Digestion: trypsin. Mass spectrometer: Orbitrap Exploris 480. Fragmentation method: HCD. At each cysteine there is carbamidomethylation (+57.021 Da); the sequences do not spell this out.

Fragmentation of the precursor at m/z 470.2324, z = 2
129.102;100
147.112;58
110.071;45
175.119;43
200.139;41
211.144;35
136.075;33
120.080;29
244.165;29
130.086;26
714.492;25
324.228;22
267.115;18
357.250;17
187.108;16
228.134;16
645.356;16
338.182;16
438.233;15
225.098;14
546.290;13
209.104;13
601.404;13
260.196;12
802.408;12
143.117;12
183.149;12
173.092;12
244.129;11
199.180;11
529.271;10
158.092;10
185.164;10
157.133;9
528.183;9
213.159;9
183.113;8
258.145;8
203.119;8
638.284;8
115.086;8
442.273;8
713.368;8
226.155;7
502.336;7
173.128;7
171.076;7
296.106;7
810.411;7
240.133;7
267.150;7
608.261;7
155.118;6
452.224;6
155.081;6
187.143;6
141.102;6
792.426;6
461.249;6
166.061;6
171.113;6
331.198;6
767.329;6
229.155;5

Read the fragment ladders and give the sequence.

The precursor has m/z 470.2324 and charge 2+, which gives a neutral mass of 938.450 Da.

y series from the C-terminal end, starting value H2O + H+ (19.018):
y1 147.112: +128.094 = K
y2 244.165: +97.053 = P
y3 331.198: +87.033 = S
y5 546.290: +215.092 = a gap that fits N + T, or Q + S (order open)
y6 645.356: +99.066 = V
y7 792.426: +147.070 = F
MH+ - last y ion: 147.03 = M(+15.99)

From these steps alone: M[+15.9949]FV[215.092 Da]SPK.

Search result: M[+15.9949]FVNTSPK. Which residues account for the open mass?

215.092 = NT (calculated 215.091)
The whole peptide comes to 938.453 Da, against 938.450 measured.

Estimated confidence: secure, 99%
Fragment matches: 120.080 (immonium F), 129.102 (y1-H2O), 130.086 (y1-NH3), 147.112 (y1), 226.155 (y2-H2O), 244.165 (y2), 267.115 (a2), 331.198 (y3), 438.233 (parent-CH4SO++), 546.290 (y5), 645.356 (y6), 792.426 (y7)